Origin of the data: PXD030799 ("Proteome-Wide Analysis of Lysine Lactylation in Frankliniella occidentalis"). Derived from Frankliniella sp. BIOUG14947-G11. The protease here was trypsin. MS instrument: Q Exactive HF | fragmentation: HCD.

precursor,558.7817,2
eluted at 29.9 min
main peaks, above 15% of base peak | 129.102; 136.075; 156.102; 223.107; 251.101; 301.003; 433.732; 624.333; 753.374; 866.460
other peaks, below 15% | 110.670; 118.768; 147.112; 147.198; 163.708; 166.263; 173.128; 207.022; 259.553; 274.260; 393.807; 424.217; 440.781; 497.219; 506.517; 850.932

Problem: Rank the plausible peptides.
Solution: SYLEK(lac)NYK
Chance of being right: 0.90

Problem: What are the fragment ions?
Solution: 129.10 [y1-H2O]; 136.08 [immonium Y]; 147.11 [y1]; 223.11 [a2]; 251.10 [b2]; 424.22 [y3]; 433.73 [y6 2+]; 624.33 [y4]; 753.37 [y5]; 866.46 [y6]

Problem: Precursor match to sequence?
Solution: Against the calculated m/z of 558.7822, the error is -0.9 ppm.

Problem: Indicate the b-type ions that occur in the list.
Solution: b2.

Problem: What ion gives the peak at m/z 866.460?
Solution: m/z 866.460: y6, the last 6 residues (LEKNYK), charge 1+.

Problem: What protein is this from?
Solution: Proteasome subunit alpha type (LOC113212657, A0A6J1T960, Frankliniella occidentalis), residues 172 to 179.